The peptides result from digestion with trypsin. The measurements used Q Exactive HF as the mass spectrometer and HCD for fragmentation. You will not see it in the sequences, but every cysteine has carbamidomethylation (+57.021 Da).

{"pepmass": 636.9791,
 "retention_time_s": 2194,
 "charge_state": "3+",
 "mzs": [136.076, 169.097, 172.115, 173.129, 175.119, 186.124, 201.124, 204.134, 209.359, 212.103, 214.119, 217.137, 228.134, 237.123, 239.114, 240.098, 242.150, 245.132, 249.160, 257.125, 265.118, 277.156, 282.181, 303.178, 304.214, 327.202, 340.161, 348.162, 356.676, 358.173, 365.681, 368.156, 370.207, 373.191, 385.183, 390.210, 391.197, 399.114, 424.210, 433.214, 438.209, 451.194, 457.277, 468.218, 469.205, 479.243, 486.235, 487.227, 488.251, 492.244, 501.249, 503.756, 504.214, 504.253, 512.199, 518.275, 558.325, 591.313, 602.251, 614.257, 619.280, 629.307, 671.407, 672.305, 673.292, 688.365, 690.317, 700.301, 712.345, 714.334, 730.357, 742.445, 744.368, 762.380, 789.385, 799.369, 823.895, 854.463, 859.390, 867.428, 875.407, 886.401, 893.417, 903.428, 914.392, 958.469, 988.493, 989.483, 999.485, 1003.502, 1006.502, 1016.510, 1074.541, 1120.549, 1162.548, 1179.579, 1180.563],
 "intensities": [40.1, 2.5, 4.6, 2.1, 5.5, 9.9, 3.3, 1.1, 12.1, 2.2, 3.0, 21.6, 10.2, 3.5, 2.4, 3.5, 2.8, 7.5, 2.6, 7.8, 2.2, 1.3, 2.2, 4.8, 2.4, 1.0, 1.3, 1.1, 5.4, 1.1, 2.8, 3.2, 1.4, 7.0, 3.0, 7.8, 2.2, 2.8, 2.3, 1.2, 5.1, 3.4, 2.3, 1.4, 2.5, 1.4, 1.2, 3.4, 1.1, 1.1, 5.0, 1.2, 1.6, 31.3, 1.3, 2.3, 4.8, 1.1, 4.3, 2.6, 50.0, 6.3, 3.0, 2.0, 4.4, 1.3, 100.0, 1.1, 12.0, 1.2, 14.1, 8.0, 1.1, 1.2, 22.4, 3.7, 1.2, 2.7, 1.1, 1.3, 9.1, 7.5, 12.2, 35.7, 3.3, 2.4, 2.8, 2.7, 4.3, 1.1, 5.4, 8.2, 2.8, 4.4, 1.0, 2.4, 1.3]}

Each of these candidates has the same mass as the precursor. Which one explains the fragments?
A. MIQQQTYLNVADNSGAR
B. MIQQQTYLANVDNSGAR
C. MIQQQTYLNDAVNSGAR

Choose A, MIQQQTYLNVADNSGAR.

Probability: 99%
Labelled peaks:
ion	m/z
Imm-Y	136.076
y1	175.119
internal NV-CO	186.124
internal NV	214.119
a2	217.137
internal LN	228.134
internal TY-CO	237.123
internal IQ	242.150
b2	245.132
internal YL-CO	249.160
internal QQ	257.125
internal TY	265.118
internal YL	277.156
y3	303.178
internal LNV	327.202
internal QQT-H2O	340.161
internal QQT	358.173
internal IQQ	370.207
b3	373.191
internal QQQ	385.183
y4	390.210
internal YLN	391.197
y5-NH3	487.227
internal TYLN	492.244
b4	501.249
y5	504.253
y6-NH3	602.251
y6	619.280
b5	629.307
y7-H2O	672.305
y7-NH3	673.292
y7	690.317
b6-H2O	712.345
b6	730.357
y8	789.385
y15-H2O++	823.895
b7-H2O	875.407
y9-NH3	886.401
b7	893.417
y9	903.428
b8-H2O	988.493
b8-NH3	989.483
y10-NH3	999.485
b8	1006.502
y10	1016.510
b9	1120.549
y11-NH3	1162.548
y11	1179.579
Another precursor seems to contribute: EGDDIAITGPVGK, charge 2, m/z 636.33; its peaks: y2 204.134, y5 457.277, y6 558.325, y7 671.407, b7 714.334, y8 742.445